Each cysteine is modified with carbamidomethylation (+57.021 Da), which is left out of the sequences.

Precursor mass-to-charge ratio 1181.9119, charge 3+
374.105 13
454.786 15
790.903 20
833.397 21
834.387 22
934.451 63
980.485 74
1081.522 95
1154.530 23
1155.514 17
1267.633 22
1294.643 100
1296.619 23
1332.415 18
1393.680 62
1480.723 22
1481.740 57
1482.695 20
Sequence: LGPDDTLQGQELSTEPDGPLSVNVFTSAEELER
Estimated confidence: 90%
Theoretical neutral mass: 3542.6900 Da
Mass error: +6.7 ppm
Share of listed intensity explained: 70%
Cleavages seen: 9 of 32
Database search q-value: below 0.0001
Protein match: Protein eva-1 homolog B (Eva1b, Q8K2Y3)
Neutral mass: 3542.714 Da
Peak labels: y7 833.397 | y8 934.451 | y18++ 980.485 | y9 1081.522 | b11 1154.530 | b12 1267.633 | y11 1294.643 | y12 1393.680 | y13 1480.723

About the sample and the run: The sample derives from Mus musculus. Sample conditions: strain: LLCsr; tumor type: lung cancer; extract: membrane-enriched fraction. Protein digestion was performed with trypsin. The mass spectrometer used was Q Exactive, with HCD as the fragmentation method.